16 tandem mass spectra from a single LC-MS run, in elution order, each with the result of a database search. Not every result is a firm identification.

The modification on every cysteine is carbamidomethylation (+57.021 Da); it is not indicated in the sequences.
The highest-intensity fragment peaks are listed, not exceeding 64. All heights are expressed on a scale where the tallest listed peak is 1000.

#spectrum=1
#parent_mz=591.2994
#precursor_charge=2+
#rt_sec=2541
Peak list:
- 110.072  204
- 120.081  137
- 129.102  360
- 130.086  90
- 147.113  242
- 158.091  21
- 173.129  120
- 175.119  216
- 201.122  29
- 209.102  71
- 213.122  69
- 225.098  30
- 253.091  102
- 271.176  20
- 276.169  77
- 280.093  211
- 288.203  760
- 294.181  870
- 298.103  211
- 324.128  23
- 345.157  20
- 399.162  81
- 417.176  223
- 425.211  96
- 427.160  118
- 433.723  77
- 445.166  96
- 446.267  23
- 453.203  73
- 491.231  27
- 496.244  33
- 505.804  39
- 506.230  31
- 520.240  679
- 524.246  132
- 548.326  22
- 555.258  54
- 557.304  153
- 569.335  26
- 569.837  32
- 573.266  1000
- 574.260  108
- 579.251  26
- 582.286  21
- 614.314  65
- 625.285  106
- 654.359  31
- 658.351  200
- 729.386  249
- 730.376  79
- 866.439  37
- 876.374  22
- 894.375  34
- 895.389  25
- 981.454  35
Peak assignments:
175.12	y1 +R
288.20	y2 +I
557.30	y5 +PGD
658.35	y6 +T
729.39	y7 +A
866.44	y8 +H
433.72	y8++
201.12	b2 +SL
453.20	b4 +DH
524.25	b5 +A
625.29	b6 +T
158.09	y1-NH3
271.18	y2-NH3
425.21	y8-NH3++
506.23	b5-H2O
876.37	b9-H2O
173.13	a2
582.29	precursor-H2O++
324.13	DHA internal
110.07	immonium H
ID: SLDHATPGDIR (prob. 0.99)
Precursor error: +0.5 ppm

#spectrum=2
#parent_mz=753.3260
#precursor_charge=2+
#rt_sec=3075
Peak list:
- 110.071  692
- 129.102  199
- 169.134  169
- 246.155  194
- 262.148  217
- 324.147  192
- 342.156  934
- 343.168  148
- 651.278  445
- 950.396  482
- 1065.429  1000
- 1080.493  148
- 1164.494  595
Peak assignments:
246.16	y2 +AR
950.40	y9
1065.43	y10 +D
1164.49	y11 +V
651.28	y12++ +H
342.16	b3 +GFH
324.15	b3-H2O
110.07	immonium H
ID: GFHVDGCEASAEAR (prob. 0.90)
Precursor error: +0.6 ppm

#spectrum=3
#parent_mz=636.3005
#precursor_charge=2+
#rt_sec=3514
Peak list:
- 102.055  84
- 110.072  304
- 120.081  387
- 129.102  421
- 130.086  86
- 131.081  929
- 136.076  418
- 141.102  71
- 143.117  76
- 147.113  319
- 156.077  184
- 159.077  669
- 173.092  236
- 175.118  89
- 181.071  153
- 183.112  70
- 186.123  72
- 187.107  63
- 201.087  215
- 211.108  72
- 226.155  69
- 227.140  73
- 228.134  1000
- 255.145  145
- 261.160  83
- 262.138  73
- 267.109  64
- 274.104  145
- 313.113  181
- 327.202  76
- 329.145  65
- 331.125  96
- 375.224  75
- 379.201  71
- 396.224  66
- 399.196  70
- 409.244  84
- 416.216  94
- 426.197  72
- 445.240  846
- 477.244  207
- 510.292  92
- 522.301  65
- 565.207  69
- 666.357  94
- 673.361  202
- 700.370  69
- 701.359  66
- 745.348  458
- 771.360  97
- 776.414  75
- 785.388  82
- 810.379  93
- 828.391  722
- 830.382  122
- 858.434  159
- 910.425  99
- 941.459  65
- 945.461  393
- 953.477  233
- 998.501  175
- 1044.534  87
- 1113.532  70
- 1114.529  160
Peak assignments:
147.11	y1 +K
409.24	y3 +YV
510.29	y4 +T
828.39	y7 +GTC
998.50	y9 +GL
1113.53	y10 +D
159.08	b2 +SA
274.10	b3 +D
331.13	b4 +G
129.10	y1-H2O
130.09	y1-NH3
810.38	y7-H2O
313.11	b4-H2O
426.20	b5-H2O
131.08	a2
228.13	GLG internal
136.08	immonium Y
ID: SADGLGTCTYVK (prob. 0.99)
Precursor error: +0.1 ppm

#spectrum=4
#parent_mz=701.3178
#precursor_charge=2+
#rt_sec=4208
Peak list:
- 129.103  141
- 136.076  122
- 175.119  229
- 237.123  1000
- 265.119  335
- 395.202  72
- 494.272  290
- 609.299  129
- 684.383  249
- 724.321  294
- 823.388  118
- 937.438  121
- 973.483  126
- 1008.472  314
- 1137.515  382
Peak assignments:
175.12	y1 +R
395.20	y3 +GY
494.27	y4 +V
609.30	y5 +D
724.32	y6 +D
823.39	y7 +V
937.44	y8 +N
1008.47	y9 +A
1137.52	y10 +E
265.12	b2 +TY
237.12	a2
136.08	immonium Y
ID: TYEANVDDVGYR (prob. 0.99)
Precursor error: +0.2 ppm

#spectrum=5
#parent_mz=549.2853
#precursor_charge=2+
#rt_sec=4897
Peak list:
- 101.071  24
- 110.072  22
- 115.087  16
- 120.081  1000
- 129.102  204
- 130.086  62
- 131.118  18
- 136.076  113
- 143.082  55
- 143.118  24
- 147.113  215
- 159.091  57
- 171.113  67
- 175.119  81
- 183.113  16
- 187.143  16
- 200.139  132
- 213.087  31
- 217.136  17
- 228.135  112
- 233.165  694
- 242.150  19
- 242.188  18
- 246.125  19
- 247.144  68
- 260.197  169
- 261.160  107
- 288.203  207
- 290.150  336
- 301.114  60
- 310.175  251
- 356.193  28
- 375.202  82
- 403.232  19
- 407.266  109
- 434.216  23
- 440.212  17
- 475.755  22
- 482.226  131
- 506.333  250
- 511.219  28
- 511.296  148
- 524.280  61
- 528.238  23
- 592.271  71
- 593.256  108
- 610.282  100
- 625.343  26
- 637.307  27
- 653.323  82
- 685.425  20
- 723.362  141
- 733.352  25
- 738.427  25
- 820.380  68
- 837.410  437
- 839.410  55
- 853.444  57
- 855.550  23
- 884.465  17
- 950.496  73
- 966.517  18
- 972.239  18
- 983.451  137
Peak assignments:
147.11	y1 +K
310.18	y2 +Y
482.23	y4 +GD
610.28	y5 +Q
723.36	y6 +I
837.41	y7 +N
950.50	y8 +I
475.76	y8++
261.16	b2 +FI
375.20	b3 +N
129.10	y1-H2O
130.09	y1-NH3
592.27	y5-H2O
593.26	y5-NH3
820.38	y7-NH3
233.17	a2
200.14	IN-CO internal
228.14	IN internal
242.15	IQ internal
301.11	QGD internal
356.19	NIQ internal
101.07	immonium Q
120.08	immonium F
136.08	immonium Y
ID: FINIQGDYK (prob. 0.99)
Precursor error: +0.7 ppm

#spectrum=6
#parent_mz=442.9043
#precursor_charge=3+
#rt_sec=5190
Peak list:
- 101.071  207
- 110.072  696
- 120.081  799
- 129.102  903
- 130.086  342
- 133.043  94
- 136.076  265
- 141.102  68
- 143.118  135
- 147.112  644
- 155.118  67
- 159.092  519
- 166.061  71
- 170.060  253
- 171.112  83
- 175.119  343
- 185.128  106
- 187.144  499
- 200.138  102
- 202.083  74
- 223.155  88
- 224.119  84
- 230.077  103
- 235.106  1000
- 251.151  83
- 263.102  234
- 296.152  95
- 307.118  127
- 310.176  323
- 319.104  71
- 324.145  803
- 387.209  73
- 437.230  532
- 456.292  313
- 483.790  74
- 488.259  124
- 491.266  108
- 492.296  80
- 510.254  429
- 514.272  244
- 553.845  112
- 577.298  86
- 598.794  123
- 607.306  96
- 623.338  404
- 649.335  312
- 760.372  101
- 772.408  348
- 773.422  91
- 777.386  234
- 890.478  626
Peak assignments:
147.11	y1 +K
491.27	y4 +CAL
649.34	y6 +GT
777.39	y7 +Q
890.48	y8 +I
514.27	y9++ +H
607.31	y10++ +W
437.23	b3 +IWH
129.10	y1-H2O
130.09	y1-NH3
760.37	y7-NH3
598.79	y10-NH3++
101.07	immonium Q
110.07	immonium H
133.04	immonium C(cam)
159.09	immonium W
ID: IWHIQGTCALK (prob. 0.99)
Precursor error: -0.3 ppm

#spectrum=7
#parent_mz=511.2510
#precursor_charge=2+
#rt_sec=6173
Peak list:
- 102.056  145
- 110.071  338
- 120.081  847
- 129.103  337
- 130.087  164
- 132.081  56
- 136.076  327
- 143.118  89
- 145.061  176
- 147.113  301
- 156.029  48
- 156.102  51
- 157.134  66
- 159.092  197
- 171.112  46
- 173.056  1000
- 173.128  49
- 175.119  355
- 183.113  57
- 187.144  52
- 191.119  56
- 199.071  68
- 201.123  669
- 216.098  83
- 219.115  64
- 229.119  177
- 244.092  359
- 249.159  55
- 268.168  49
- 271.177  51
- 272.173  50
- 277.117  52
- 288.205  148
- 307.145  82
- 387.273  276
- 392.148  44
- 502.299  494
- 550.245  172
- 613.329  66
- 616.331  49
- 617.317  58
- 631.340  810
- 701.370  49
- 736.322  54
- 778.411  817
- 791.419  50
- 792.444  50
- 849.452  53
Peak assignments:
175.12	y1 +R
288.21	y2 +L
387.27	y3 +V
502.30	y4 +D
631.34	y5 +E
778.41	y6 +F
849.45	y7 +A
173.06	b2 +DG
244.09	b3 +A
271.18	y2-NH3
613.33	y5-H2O
145.06	a2
216.10	a3
191.12	AF-CO internal
219.12	AF internal
277.12	FE internal
392.15	FED internal
102.06	immonium E
120.08	immonium F
ID: DGAFEDVLR (prob. 0.99)
Precursor error: -0.2 ppm

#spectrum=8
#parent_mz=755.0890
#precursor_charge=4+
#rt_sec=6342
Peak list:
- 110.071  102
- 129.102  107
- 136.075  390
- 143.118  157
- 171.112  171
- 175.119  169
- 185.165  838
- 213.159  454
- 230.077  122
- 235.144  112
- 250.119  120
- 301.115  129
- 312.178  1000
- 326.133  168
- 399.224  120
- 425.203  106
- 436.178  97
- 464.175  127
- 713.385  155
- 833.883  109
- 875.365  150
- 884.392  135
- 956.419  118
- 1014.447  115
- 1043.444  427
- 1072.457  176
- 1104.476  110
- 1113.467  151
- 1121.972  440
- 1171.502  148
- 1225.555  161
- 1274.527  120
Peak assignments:
175.12	y1 +R
312.18	y2 +H
875.37	y7
1043.44	y9 +PA
1274.53	y11 +CA
833.88	y15++
884.39	y16++ +T
956.42	y18++ +SG
1121.97	y21++ +TDD
1171.50	y22++ +V
213.16	b2 +VI
399.22	b4 +AD
1113.47	y21-NH3++
185.17	a2
230.08	DN internal
301.12	ADN internal
464.18	ADNY internal
110.07	immonium H
136.08	immonium Y
ID: VIADNYVTDDSGTGVVHCAPAFGEDDHR (prob. 0.90)
Precursor error: +0.4 ppm

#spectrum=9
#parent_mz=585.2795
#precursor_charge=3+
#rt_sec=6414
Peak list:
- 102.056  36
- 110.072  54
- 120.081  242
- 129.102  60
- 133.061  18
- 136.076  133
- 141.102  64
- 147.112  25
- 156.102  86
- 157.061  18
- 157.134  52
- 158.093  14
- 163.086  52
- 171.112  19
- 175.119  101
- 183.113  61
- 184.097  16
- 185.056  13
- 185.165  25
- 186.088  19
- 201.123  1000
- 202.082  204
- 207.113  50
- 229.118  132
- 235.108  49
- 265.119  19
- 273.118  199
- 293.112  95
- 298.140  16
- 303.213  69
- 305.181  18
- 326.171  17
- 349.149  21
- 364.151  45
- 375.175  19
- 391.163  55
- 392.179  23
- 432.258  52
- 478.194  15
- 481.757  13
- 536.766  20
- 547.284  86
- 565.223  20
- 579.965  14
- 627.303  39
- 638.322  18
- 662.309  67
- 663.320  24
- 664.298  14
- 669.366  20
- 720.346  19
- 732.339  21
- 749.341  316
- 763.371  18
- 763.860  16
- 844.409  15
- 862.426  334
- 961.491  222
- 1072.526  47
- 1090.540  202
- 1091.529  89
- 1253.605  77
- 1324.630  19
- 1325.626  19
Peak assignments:
175.12	y1 +R
303.21	y2 +K
432.26	y3 +E
547.28	y4 +D
662.31	y5 +D
749.34	y6 +S
375.18	y6++
862.43	y7 +L
961.49	y8 +V
1090.54	y9 +E
1253.61	y10 +Y
627.30	y10++
1324.63	y11 +A
763.37	y13++ +SN
229.12	b2 +DI
664.30	b6
158.09	y1-NH3
844.41	y7-H2O
1072.53	y9-H2O
536.77	y9-H2O++
298.14	b3-H2O
201.12	a2
186.09	NA internal
202.08	SN internal
207.11	AY-CO internal
235.11	AY internal
265.12	YE-CO internal
273.12	SNA internal
293.11	YE internal
349.15	NAY internal
364.15	AYE internal
392.18	YEV internal
478.19	NAYE internal
102.06	immonium E
136.08	immonium Y
1325.63	y11 isotope
ID: DISNAYEVLSDDEKR (prob. 0.99)
Precursor error: +0.0 ppm

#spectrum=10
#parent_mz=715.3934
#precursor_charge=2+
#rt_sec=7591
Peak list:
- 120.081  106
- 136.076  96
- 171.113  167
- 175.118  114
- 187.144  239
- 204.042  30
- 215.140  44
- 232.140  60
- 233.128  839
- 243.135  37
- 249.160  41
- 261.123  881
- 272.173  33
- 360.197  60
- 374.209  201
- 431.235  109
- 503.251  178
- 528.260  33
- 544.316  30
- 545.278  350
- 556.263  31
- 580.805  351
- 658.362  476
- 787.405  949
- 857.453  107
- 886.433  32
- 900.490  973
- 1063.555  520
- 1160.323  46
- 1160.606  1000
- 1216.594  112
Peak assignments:
175.12	y1 +R
232.14	y2 +G
360.20	y3 +Q
431.24	y4 +A
545.28	y5 +N
658.36	y6 +L
787.41	y7 +E
900.49	y8 +I
1063.56	y9 +Y
1160.61	y10 +P
580.81	y10++
171.11	b2 +LG
215.14	IE-CO internal
233.13	PY-CO internal
243.14	IE internal
261.12	PY internal
374.21	PYI internal
503.25	PYIE internal
136.08	immonium Y
ID: LGVPYIELNAQGR (prob. 0.99)
Precursor error: -0.2 ppm

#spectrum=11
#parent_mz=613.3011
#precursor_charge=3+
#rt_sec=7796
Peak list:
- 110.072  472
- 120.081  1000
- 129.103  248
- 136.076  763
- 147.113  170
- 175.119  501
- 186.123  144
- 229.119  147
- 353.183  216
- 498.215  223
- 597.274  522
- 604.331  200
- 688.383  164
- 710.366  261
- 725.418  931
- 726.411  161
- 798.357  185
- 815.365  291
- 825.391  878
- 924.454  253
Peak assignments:
175.12	y1 +R
498.22	y3 +CY
597.27	y4 +V
710.37	y5 +I
825.39	y6 +D
924.45	y7 +V
815.37	b7
229.12	DI internal
110.07	immonium H
120.08	immonium F
136.08	immonium Y
ID: QTFHSDVVVDIVCYR (prob. 0.50); QTFHSDVVVDLVCYR (prob. 0.50)
The sequence fits with Ile and with Leu.

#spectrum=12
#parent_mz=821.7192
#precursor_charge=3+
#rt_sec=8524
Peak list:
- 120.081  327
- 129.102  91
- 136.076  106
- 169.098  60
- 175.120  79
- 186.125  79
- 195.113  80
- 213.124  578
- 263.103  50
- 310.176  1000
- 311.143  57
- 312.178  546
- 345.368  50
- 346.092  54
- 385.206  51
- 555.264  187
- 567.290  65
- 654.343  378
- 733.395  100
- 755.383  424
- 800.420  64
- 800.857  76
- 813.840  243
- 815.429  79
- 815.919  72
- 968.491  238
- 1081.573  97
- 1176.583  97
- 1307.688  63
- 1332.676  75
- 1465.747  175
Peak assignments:
175.12	y1 +R
312.18	y2 +H
555.26	y5 +GAD
654.34	y6 +V
755.38	y7 +T
968.49	y9 +NV
1081.57	y10 +I
733.40	y14++
263.10	b2 +FD
385.21	PSSI internal
120.08	immonium F
136.08	immonium Y
ID: FDDDENVYPSSIINVTVGADHR (prob. 0.90)
Precursor error: +0.3 ppm

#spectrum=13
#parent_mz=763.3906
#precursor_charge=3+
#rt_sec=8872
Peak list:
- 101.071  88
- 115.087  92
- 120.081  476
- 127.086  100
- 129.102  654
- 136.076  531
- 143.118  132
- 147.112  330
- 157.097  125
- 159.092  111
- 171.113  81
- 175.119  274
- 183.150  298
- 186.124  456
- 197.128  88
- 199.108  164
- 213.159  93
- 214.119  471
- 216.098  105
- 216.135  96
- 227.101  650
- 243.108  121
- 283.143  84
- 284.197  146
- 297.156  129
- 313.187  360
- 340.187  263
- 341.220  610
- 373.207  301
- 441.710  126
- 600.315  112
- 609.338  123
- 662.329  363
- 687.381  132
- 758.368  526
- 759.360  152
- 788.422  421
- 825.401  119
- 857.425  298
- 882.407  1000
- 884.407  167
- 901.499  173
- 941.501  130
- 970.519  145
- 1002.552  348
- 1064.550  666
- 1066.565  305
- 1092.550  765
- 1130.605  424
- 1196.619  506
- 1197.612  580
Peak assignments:
147.11	y1 +K
341.22	y3 +PP
171.11	y3++
758.37	y7
857.43	y8 +V
970.52	y9 +L
1196.62	y11 +PE
662.33	b6
825.40	b7 +Y
882.41	b8 +G
441.71	b8++
1092.55	b10 +PL
129.10	y1-H2O
1064.55	a10
340.19	LPE internal
120.08	immonium F
136.08	immonium Y
1197.61	y11 isotope
ID: RGDSVFYGPLPELVSSENPPK (prob. 0.90)
Precursor error: +0.7 ppm

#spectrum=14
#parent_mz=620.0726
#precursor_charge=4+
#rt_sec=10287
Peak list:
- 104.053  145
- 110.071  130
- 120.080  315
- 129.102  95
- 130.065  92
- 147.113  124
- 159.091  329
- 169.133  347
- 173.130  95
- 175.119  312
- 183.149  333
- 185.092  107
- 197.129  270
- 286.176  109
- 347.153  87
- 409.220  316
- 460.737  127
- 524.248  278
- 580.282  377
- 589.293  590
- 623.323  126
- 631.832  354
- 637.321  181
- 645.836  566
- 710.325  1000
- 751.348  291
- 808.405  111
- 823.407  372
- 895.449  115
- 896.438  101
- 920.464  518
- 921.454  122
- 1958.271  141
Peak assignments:
175.12	y1 +R
409.22	y3 +SF
524.25	y4 +D
710.33	y5 +W
823.41	y6 +L
920.46	y7 +P
460.74	y7++
589.29	b10++
645.84	b11++ +I
347.15	y5-NH3++
580.28	b10-H2O++
637.32	b11-NH3++
169.13	PV-CO internal
197.13	PV internal
110.07	immonium H
120.08	immonium F
159.09	immonium W
ID: QSFHILHEQGIPVAPLWDSFR (prob. 0.90)
Precursor error: -1.6 ppm

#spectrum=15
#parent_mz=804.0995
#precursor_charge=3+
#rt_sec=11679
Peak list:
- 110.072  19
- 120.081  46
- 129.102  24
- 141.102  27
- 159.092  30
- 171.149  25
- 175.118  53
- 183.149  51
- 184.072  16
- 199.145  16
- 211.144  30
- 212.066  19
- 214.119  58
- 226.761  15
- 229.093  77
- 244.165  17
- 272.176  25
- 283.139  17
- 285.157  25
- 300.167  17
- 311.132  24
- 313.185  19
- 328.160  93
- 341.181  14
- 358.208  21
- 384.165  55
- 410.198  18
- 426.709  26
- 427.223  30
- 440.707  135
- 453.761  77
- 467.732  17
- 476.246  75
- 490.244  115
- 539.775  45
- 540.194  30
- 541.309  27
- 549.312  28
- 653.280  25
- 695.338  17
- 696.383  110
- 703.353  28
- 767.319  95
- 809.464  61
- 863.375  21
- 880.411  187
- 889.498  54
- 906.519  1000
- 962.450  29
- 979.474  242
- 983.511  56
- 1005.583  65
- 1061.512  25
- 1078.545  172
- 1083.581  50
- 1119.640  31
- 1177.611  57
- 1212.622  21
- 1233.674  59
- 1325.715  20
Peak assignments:
175.12	y1 +R
549.31	y4 +FNI
696.38	y5 +F
809.46	y6 +L
906.52	y7 +P
453.76	y7++
1005.58	y8 +V
1119.64	y9 +N
1233.67	y10 +N
540.19	b4
653.28	b5 +L
767.32	b6 +N
384.17	b6++
880.41	b7 +L
440.71	b7++
979.47	b8 +V
490.24	b8++
1078.55	b9 +V
539.78	b9++
1177.61	b10 +V
703.35	b12++ +NN
889.50	y7-NH3
863.38	b7-NH3
962.45	b8-NH3
1061.51	b9-NH3
171.15	VV-CO internal
183.15	PL-CO internal
199.15	VV internal
211.14	PL internal
214.12	VN internal
229.09	NN internal
313.19	VVN internal
328.16	VNN internal
110.07	immonium H
120.08	immonium F
ID: CQNHLNLVVVNNVPLFFNIR (prob. 0.99)
Precursor error: +1.1 ppm

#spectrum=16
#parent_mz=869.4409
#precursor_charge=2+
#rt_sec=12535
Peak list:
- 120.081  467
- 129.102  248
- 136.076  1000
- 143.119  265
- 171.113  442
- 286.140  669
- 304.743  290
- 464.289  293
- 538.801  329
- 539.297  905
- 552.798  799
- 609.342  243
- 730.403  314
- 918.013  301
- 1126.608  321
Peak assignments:
464.29	y4
1126.61	y10
171.11	b2 +GL
286.14	b3 +D
129.10	y1-H2O
143.12	a2
120.08	immonium F
136.08	immonium Y
ID: GLDYYTGVIYEAVFK (prob. 0.90)
Precursor error: +0.6 ppm

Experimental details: The peptides come from proteins digested with trypsin. Instrument of acquisition: Q Exactive.